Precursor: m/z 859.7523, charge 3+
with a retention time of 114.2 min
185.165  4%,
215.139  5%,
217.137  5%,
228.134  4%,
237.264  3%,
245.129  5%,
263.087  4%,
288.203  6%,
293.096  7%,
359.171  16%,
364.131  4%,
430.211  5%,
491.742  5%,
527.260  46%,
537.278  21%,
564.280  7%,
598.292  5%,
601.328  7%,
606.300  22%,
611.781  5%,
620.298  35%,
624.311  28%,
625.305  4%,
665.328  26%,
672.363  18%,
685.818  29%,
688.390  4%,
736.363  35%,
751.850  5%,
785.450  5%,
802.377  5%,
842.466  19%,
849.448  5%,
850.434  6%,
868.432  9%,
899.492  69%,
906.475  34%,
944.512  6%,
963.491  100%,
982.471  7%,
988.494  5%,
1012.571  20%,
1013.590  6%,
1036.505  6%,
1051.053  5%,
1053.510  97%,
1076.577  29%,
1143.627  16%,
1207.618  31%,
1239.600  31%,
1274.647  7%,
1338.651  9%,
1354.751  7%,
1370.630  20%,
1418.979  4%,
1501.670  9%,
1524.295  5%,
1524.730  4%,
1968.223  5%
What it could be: {"HTGGAISPFNAWMMLGGLATM(ox)ELR": "99%"}
PTMs: oxidation on M21; Calculated monoisotopic mass: 2576.2338 Da; Mass error: +0.5 ppm; Explained intensity: 84%; Bonds covered: 15 of 23; Source protein: O-succinylhomoserine sulfhydrylase (metZ, A1BA18); Position in protein: 246-269; Neutral mass: 2576.235 Da
What each peak is:
ion	m/z
internal LGG	228.13
internal PF	245.13
internal MM	263.09
y2	288.20
internal PFN	359.17
internal PFNA	430.21
b10 2+	491.74
b11 2+	527.26
b6	537.28
y4	564.28
y5-CH4SO	601.33
b7-H2O	606.30
b12-NH3 2+	611.78
b12 2+	620.30
b7	624.31
y5	665.33
y6-CH4SO	672.36
b13 2+	685.82
y6	736.36
y7-CH4SO	785.45
y7	849.45
b9	868.43
y9-CH4SO	899.49
y8	906.48
y9	963.49
b10	982.47
y10-CH4SO	1012.57
b11	1053.51
y10	1076.58
y11	1207.62
b12	1239.60
y12	1338.65
b13	1370.63
b14	1501.67
y13	1524.73

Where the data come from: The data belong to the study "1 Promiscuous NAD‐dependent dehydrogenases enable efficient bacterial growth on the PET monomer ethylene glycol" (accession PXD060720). The sample under study is from Paracoccus denitrificans SD1. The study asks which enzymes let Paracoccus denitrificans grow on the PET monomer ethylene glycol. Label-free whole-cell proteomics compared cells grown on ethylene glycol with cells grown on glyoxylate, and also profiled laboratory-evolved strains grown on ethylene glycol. Proteins were subjected to digestion with trypsin. Which instrument and fragmentation? Orbitrap Exploris 480 and HCD.